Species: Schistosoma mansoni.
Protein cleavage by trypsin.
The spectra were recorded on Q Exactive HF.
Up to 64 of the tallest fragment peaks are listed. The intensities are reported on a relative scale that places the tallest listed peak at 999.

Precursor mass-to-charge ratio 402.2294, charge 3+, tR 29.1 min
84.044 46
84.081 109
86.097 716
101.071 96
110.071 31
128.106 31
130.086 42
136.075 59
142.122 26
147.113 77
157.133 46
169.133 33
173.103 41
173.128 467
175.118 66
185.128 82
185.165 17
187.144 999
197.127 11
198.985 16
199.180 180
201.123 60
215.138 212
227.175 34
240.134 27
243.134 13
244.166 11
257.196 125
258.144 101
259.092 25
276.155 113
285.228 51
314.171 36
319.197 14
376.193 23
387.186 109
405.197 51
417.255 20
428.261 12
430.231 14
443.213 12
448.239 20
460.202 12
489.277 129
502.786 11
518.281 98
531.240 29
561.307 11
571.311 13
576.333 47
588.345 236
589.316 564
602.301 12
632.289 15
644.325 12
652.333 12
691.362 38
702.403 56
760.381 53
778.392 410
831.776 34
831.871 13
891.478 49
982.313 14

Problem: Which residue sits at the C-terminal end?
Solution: Lysine, written K.

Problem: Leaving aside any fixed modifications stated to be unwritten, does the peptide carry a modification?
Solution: No modification to report.

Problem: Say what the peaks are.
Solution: 86.10 -> imm. L/I, 173.13 -> a2, 778.39 -> y7, 84.08 -> imm. K-NH3, 147.11 -> y1, 201.12 -> b2, 760.38 -> y7-H2O, 891.48 -> y8, 576.33 -> y5, 84.04 -> imm. E-H2O, 130.09 -> y1-NH3, 691.36 -> y6, 448.24 -> y4, 430.23 -> y4-H2O, 319.20 -> y3, 460.20 -> int. SDKE, 502.79 -> y9 2+

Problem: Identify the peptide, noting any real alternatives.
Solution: SILISDKEATK
Match probability: 99%
Also possible: none
Apparently also in the isolation window: TLALEEK [z=2] - 215.14 -> b2, 276.16 -> y2, 405.20 -> y3, 518.28 -> y4, 589.32 -> y5, 702.40 -> y6